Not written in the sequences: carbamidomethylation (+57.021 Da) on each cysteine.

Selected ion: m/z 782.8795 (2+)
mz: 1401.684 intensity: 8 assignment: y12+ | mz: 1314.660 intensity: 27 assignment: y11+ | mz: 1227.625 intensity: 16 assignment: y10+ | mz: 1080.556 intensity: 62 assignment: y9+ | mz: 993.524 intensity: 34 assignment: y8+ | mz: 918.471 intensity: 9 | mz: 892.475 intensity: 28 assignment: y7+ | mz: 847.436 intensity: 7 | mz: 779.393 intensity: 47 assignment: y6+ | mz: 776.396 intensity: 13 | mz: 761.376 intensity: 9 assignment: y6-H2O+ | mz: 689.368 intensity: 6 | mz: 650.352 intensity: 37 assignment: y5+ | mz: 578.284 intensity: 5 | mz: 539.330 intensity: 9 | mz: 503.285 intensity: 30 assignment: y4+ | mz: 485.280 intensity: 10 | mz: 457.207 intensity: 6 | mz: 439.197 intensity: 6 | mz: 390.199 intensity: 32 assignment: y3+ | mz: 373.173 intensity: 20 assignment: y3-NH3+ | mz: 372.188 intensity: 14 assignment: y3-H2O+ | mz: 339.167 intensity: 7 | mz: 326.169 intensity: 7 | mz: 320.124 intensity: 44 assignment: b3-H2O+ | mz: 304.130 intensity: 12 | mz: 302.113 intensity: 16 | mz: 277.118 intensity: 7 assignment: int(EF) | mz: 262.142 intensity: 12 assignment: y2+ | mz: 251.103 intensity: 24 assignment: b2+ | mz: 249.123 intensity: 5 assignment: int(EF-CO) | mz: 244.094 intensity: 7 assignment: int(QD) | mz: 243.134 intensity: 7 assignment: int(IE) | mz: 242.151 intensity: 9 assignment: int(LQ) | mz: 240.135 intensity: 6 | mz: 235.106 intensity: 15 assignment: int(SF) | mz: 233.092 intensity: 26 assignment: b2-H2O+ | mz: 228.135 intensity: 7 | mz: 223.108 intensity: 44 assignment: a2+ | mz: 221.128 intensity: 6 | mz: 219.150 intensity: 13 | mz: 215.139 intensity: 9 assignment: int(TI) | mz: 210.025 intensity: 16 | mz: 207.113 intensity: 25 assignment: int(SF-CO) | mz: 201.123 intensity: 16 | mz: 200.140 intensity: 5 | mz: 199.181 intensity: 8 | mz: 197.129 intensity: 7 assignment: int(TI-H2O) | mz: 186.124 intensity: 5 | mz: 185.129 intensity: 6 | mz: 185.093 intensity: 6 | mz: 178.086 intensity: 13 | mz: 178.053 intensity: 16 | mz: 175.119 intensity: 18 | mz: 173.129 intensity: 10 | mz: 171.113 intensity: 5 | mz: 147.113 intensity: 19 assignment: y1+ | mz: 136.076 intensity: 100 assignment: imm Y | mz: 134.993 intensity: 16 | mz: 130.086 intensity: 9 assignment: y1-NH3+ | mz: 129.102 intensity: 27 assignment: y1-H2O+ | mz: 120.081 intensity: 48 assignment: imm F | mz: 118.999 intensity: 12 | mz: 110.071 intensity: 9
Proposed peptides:
1. YSSFSTIEFLQDK | almost certain
Mods: none
Elemental formula: C72H105N15O24
Mass error: -0.8 ppm
Cleavages seen: 12 of 12
From protein: Increased sodium tolerance protein 2 (IST2, P38250)
Residues: 188-200
Species: Saccharomyces cerevisiae
Precursor neutral mass: 1563.744 Da

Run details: The study covers Chlamydomonas reinhardtii and Saccharomyces cerevisiae. Conditions of this sample: material: cell lysate; medium: full medium with 2% glucose; extract: GFP-Trap co-immunoprecipitation, on-bead tryptic digest. Proteins were cut into peptides with trypsin. What were the spectra measured on? Q Exactive HF. Processing: isotope clusters collapsed and converted to charge 1; other peaks left as measured.